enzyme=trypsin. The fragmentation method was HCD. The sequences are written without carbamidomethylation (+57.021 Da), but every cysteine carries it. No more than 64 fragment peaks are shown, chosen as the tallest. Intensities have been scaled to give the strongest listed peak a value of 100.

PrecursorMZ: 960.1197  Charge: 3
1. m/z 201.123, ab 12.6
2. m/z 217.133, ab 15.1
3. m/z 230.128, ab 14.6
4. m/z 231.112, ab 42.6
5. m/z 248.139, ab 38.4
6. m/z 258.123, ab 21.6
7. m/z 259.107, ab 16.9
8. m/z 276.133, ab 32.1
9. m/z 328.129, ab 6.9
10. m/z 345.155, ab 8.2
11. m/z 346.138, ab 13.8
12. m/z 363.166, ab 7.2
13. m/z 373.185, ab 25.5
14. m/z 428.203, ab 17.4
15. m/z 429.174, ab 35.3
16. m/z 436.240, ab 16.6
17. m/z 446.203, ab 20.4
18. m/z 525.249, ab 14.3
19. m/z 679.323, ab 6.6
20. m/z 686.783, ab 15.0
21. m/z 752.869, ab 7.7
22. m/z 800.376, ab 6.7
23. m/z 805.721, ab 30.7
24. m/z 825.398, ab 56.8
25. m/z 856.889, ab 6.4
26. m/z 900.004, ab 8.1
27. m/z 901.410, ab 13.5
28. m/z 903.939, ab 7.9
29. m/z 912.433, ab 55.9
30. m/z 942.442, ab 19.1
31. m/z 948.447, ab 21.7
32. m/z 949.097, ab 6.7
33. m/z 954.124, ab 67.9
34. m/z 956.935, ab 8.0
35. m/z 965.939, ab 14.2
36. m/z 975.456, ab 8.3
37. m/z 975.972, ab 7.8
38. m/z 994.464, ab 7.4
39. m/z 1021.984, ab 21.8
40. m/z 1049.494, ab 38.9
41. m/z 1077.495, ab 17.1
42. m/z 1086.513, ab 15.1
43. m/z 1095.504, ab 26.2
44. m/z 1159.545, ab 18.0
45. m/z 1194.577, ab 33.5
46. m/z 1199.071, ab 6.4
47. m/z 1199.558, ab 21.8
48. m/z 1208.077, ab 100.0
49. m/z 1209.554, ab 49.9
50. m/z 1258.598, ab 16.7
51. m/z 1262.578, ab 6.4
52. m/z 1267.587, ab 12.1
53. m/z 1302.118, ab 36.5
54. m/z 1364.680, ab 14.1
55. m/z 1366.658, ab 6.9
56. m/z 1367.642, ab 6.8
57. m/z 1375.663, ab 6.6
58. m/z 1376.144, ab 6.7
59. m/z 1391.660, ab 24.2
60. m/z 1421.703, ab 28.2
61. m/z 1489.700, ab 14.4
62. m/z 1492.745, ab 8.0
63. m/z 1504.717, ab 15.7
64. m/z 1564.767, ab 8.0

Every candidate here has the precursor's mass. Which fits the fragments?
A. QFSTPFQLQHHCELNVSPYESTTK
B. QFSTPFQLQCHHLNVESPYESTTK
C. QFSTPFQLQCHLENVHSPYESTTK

Result: C, QFSTPFQLQCHLENVHSPYESTTK.

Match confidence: 99%
Marked peaks: 436.240 = y4 | 825.398 = y7 | 912.433 = y8 | 1049.494 = y9 | 525.249 = y9++ | 1391.660 = y12 | 1504.717 = y13 | 752.869 = y13++ | 901.410 = y15++ | 1021.984 = y17++ | 1159.545 = y19++ | 1208.077 = y20++ | 1258.598 = y21++ | 1302.118 = y22++ | 1375.663 = y23++ | 276.133 = b2 | 363.166 = b3 | 956.935 = y16-NH3++ | 1077.495 = y18-NH3++ | 1199.071 = y20-H2O++ | 1199.558 = y20-NH3++ | 1366.658 = y23-H2O++ | 258.123 = b2-H2O | 259.107 = b2-NH3 | 345.155 = b3-H2O | 346.138 = b3-NH3 | 446.203 = b4-H2O | 800.376 = b13-NH3++ | 856.889 = b14-H2O++ | 975.456 = b16-NH3++ | 248.139 = a2 | 954.124 = p-H2O+++ | 373.185 = PFQ internal